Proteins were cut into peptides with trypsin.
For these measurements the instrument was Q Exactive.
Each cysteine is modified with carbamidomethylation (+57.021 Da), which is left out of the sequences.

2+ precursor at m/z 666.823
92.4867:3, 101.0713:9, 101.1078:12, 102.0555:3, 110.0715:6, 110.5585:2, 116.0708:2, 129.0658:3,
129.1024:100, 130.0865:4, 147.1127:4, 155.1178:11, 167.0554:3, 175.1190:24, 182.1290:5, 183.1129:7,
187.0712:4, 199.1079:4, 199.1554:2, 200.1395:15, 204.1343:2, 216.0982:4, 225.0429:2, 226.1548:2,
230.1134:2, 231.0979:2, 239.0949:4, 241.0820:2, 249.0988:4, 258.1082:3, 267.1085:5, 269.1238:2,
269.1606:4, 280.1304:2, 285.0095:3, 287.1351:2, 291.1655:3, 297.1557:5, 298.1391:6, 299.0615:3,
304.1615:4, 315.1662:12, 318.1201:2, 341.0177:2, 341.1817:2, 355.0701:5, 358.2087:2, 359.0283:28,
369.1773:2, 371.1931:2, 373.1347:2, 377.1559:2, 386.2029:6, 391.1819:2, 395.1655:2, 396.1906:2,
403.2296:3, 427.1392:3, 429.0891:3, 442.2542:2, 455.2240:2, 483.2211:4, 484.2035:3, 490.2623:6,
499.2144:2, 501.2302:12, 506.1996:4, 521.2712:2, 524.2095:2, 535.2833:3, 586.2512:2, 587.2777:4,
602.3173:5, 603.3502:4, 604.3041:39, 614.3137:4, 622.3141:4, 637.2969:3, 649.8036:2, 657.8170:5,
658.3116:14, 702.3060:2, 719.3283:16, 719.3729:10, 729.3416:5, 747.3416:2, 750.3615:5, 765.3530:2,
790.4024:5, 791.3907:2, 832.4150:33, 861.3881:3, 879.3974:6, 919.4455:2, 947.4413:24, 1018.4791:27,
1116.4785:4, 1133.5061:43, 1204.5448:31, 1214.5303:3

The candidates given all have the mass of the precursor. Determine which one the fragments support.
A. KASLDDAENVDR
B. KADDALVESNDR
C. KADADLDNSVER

C
Matched b and y fragment ions: 4 for A, 10 for B and 17 for C.

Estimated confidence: very strong, 99%
Peaks accounted for: a(1) 101.1078; Imm-E 102.0555; y(1) 175.1190; b(2)-H2O 182.1290; b(2)-NH3 183.1129; int(AD) 187.0712; b(2) 200.1395; int(ADA) 258.1082; y(2)-NH3 287.1351; b(3)-H2O 297.1557; b(3)-NH3 298.1391; y(2) 304.1615; b(3) 315.1662; a(4) 358.2087; b(4)-NH3 369.1773; int(ADAD) 373.1347; b(4) 386.2029; y(3) 403.2296; b(5)-H2O 483.2211; b(5)-NH3 484.2035; y(4) 490.2623; b(5) 501.2302; y(5)-NH3 587.2777; y(5) 604.3041; b(6) 614.3137; prec-H2O 2+ 657.8170; prec-NH3 2+ 658.3116; y(6)-NH3 702.3060; y(6) 719.3283; b(7) 729.3416; y(7) 832.4150; y(8) 947.4413; y(9) 1018.4791; y(10)-NH3 1116.4785; y(10) 1133.5061; y(11) 1204.5448